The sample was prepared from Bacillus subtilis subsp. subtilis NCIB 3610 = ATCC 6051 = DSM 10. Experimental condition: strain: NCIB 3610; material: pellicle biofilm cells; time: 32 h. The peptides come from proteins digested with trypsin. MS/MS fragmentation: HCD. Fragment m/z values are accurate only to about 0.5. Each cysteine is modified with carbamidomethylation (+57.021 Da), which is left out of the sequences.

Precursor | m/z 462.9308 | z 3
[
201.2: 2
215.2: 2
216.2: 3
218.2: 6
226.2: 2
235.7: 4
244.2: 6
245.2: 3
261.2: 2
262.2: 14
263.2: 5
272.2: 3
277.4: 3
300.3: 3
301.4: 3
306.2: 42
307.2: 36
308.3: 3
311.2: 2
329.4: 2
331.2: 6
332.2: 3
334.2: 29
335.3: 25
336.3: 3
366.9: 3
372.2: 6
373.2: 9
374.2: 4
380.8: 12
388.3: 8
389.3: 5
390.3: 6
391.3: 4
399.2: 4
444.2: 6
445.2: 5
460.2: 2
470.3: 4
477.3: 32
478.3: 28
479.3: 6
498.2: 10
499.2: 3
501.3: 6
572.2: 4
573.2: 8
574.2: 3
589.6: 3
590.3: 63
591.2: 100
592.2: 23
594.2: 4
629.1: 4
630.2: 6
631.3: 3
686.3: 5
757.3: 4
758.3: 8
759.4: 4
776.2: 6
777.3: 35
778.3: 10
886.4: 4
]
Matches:
1. IREVMGAELGIAK (prob. 99%)
Modifications: none
Precursor error: +0.4 ppm
Backbone bonds with an ion: 9 of 12
From protein: Dimodular nonribosomal peptide synthase (dhbF, P45745)
Protein positions: 1006-1018
Measured neutral mass: 1385.771 Da
Peak annotations:
[
201.2: 2 unknown
215.2: 2 unknown
216.2: 3 unknown
218.2: 6 y2
226.2: 2 unknown
235.7: 4 unknown
244.2: 6 unknown
245.2: 3 unknown
261.2: 2 unknown
262.2: 14 unknown
263.2: 5 unknown
272.2: 3 unknown
277.4: 3 unknown
300.3: 3 unknown
301.4: 3 unknown
306.2: 42 unknown
307.2: 36 unknown
308.3: 3 unknown
311.2: 2 unknown
329.4: 2 unknown
331.2: 6 y3
332.2: 3 unknown
334.2: 29 unknown
335.3: 25 unknown
336.3: 3 unknown
366.9: 3 unknown
372.2: 6 unknown
373.2: 9 unknown
374.2: 4 unknown
380.8: 12 unknown
388.3: 8 y4
389.3: 5 unknown
390.3: 6 unknown
391.3: 4 unknown
399.2: 4 b3
444.2: 6 unknown
445.2: 5 unknown
460.2: 2 unknown
470.3: 4 unknown
477.3: 32 unknown
478.3: 28 unknown
479.3: 6 unknown
498.2: 10 b4
499.2: 3 b4 iso1
501.3: 6 y5
572.2: 4 unknown
573.2: 8 unknown
574.2: 3 unknown
589.6: 3 unknown
590.3: 63 unknown
591.2: 100 unknown
592.2: 23 unknown
594.2: 4 unknown
629.1: 4 unknown
630.2: 6 y6
631.3: 3 y6 iso1
686.3: 5 b6
757.3: 4 b7
758.3: 8 y8
759.4: 4 y8 iso1
776.2: 6 unknown
777.3: 35 unknown
778.3: 10 unknown
886.4: 4 b8
]